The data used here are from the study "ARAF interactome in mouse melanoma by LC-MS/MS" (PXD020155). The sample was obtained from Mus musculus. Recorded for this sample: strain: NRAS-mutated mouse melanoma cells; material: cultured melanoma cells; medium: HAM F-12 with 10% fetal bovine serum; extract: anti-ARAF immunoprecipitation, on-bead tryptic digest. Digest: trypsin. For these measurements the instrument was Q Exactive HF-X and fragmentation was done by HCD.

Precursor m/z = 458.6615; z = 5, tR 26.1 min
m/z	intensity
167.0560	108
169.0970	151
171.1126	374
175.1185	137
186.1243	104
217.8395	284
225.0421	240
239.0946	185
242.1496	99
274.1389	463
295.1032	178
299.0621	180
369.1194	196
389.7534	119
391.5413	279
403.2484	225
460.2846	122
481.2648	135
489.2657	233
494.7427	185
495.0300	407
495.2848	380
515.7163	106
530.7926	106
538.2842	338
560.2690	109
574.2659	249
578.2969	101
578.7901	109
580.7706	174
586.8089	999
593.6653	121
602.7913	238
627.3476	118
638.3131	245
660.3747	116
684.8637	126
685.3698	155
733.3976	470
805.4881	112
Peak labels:
m/z 175.1185: y1
m/z 481.2648: y9 2+
m/z 538.2842: y10 2+
m/z 586.8089: y11 2+
m/z 391.5413: y11 3+
m/z 684.8637: y13 2+
m/z 733.3976: y14 2+
m/z 489.2657: y14 3+
m/z 593.6653: y17 3+
m/z 627.3476: y18 3+
m/z 171.1126: b2
m/z 242.1496: b3
m/z 578.2969: y11-NH3 2+
m/z 169.0970: internal AP
m/z 186.1243: internal KG
m/z 685.3698: y13 2+ isotope
ID: AVAAPTKGKPPVPNSTVSARGQR
P(correct): 90%
Modified residues: none | Chemical formula: C98H169N33O30 | Calculated mass: 2288.2713 Da | Mass error: -0.1 ppm | Matched intensity: 45% | Measured neutral mass: 2288.271 Da